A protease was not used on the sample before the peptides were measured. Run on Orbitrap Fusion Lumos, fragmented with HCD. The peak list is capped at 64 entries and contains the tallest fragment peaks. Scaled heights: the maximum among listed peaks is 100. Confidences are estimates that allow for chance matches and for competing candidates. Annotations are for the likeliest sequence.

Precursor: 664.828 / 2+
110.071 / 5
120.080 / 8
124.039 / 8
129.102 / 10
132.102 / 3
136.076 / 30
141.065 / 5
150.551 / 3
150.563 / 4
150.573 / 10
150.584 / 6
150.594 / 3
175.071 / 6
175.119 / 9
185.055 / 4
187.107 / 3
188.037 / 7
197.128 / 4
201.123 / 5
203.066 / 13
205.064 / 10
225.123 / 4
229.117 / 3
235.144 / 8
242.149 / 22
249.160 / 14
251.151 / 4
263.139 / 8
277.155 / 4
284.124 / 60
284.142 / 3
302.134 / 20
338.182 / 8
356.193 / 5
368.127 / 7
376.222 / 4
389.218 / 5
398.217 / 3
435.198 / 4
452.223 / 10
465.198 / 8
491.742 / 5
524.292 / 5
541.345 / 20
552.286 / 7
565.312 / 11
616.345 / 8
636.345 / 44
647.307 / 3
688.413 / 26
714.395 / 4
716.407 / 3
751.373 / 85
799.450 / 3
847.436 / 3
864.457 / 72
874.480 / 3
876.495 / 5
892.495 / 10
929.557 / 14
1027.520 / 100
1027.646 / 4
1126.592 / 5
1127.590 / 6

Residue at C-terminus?
Residue: arginine (R).

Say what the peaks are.
imm(Y): 136.076
a2: 175.071
y1: 175.119
b2-18: 185.055
int SV: 187.107
int LD-28: 201.123
b2: 203.066
int LD: 229.117
int VY-28: 235.144
int YL-28: 249.160
int VY: 263.139
int YL: 277.155
b3-18: 284.124
b3: 302.134
y2: 338.182
int VYL: 376.222
y3-17: 435.198
y3: 452.223
b4: 465.198
y4: 565.312
y5: 636.345
y6: 751.373
y7-17: 847.436
y7: 864.457
y8: 1027.520
y9: 1126.592
y9 isotope: 1127.590

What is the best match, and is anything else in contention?
1. DSVYLDALNYR [firm]

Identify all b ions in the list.
b2, b3 and b4.